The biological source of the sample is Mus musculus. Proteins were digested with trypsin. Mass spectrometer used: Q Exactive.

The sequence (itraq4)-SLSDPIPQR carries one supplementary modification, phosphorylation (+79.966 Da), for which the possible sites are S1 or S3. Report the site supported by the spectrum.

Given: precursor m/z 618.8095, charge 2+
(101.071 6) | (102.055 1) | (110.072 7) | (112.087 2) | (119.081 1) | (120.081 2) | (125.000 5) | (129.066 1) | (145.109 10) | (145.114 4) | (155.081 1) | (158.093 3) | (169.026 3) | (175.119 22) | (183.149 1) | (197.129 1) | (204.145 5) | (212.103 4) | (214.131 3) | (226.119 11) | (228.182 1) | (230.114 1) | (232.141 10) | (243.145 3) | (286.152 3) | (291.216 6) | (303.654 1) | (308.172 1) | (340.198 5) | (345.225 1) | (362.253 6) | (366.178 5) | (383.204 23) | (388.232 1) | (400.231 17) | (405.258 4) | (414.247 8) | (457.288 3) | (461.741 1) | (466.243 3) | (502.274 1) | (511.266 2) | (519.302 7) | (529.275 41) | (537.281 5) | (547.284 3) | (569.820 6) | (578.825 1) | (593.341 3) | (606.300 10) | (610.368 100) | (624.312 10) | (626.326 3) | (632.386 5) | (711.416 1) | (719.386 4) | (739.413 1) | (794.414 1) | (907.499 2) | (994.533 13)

Putting the modification on S3 matches b1 at 232.141 and b2 at 345.225; putting it on S1 does not. The modification is placed on S3, which gives (itraq4)-SLS(ph)DPIPQR.

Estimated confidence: high
Fragment assignments:
ion	m/z
Imm-Q	101.07
Imm-R-NH3	112.09
tag ion	145.11
y1-NH3	158.09
y1	175.12
a1	204.15
internal PQ	226.12
b1	232.14
y2-NH3	286.15
b2	345.23
y3-NH3	383.20
y3	400.23
b3-H3PO4	414.25
b4-H3PO4	529.28
precursor-H3PO4^2	569.82
y5-NH3	593.34
y5	610.37
b5-H3PO4	626.33
b6-H3PO4	739.41
y7-H3PO4	794.41
y8-H3PO4	907.50